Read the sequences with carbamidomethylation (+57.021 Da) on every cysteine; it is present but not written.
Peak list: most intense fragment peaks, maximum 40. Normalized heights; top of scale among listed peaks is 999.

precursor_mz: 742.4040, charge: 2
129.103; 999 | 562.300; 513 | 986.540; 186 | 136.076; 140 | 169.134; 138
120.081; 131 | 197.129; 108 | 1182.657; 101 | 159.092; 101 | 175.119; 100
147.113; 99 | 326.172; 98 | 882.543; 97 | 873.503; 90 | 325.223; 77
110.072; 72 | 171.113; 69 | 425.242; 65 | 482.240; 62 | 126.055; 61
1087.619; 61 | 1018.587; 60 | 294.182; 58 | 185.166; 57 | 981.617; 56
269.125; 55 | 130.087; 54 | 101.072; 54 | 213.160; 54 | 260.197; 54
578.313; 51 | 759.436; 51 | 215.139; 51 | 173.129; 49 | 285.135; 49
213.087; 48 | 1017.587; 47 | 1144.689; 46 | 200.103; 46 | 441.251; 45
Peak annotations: 147.113 = y(1), 294.182 = y(2), 562.300 = y(5), 986.540 = y(9), 1182.657 = y(11), 129.103 = y(1)-H2O, 130.087 = y(1)-NH3, 269.125 = internal-PGN, 325.223 = internal-KPV, 326.172 = internal-PDL, 425.242 = internal-VPDL, 120.081 = imm. F
Best candidate: (+42.01)-MKPVPDLVPGNFK [0.90]
Elemental formula: C69H110N16O18S
Precursor error: +2.0 ppm
Explained intensity: 56%
Taxon: Homo sapiens
Measured neutral mass: 1482.793 Da
Residues the ladder does not order: M1-K2, P3-V4, P5-V8, P9-N11

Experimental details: Source species: Homo sapiens. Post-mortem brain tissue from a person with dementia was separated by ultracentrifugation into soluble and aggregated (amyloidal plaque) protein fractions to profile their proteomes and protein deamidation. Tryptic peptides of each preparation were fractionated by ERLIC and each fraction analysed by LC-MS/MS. The sample: run type: fraction series; material: post-mortem brain tissue; clinical group: dementia; fraction: ERLIC fraction 04. Proteins were proteolysed with trypsin. Which fragmentation method? HCD.